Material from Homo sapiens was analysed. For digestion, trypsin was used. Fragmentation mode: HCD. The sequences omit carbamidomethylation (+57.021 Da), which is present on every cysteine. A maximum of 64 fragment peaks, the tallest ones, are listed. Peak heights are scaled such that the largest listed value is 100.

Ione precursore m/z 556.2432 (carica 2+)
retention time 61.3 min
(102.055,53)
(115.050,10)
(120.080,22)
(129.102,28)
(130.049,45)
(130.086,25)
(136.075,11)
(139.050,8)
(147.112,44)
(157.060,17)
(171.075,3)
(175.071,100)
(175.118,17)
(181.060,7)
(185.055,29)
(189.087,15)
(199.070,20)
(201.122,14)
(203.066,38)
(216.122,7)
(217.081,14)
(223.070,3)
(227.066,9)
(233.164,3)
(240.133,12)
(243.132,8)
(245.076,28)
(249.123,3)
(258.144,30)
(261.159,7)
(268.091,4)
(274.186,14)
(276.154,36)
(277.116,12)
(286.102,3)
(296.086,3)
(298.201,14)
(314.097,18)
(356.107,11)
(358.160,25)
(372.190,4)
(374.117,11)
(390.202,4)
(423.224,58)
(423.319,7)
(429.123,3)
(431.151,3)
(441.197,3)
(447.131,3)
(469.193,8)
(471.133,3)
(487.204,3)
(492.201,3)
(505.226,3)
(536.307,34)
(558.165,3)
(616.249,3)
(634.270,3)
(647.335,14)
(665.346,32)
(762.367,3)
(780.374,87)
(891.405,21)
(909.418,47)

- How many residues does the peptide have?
  Residue count: 9.

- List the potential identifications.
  {"DSEDELFEK": "99%"}

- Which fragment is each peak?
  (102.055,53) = E immonium
(115.050,10) = n/a
(120.080,22) = F immonium
(129.102,28) = y1-H2O
(130.049,45) = n/a
(130.086,25) = y1-NH3
(136.075,11) = n/a
(139.050,8) = n/a
(147.112,44) = y1
(157.060,17) = n/a
(171.075,3) = n/a
(175.071,100) = a2
(175.118,17) = n/a
(181.060,7) = n/a
(185.055,29) = b2-H2O
(189.087,15) = int SE-CO
(199.070,20) = int SE-H2O
(201.122,14) = n/a
(203.066,38) = b2
(216.122,7) = n/a
(217.081,14) = int SE
(223.070,3) = n/a
(227.066,9) = int ED-H2O
(233.164,3) = int LF-CO
(240.133,12) = n/a
(243.132,8) = int EL
(245.076,28) = int ED
(249.123,3) = int FE-CO
(258.144,30) = y2-H2O
(261.159,7) = int LF
(268.091,4) = n/a
(274.186,14) = n/a
(276.154,36) = y2
(277.116,12) = int FE
(286.102,3) = n/a
(296.086,3) = n/a
(298.201,14) = n/a
(314.097,18) = b3-H2O
(356.107,11) = int EDE-H2O
(358.160,25) = int DEL
(372.190,4) = int ELF-H2O
(374.117,11) = int EDE
(390.202,4) = int ELF
(423.224,58) = y3
(423.319,7) = n/a
(429.123,3) = b4-H2O
(431.151,3) = n/a
(441.197,3) = n/a
(447.131,3) = b4
(469.193,8) = n/a
(471.133,3) = n/a
(487.204,3) = int EDEL
(492.201,3) = n/a
(505.226,3) = int DELF
(536.307,34) = y4
(558.165,3) = b5-H2O
(616.249,3) = n/a
(634.270,3) = n/a
(647.335,14) = y5-H2O
(665.346,32) = y5
(762.367,3) = y6-H2O
(780.374,87) = y6
(891.405,21) = y7-H2O
(909.418,47) = y7

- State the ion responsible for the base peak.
  m/z 175.071 = a2; the first 2 residues (DS), charge 1+, minus CO.

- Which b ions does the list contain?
  b2 and b4.

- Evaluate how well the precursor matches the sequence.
  The error is +0.1 ppm, given a calculated m/z of 556.2431.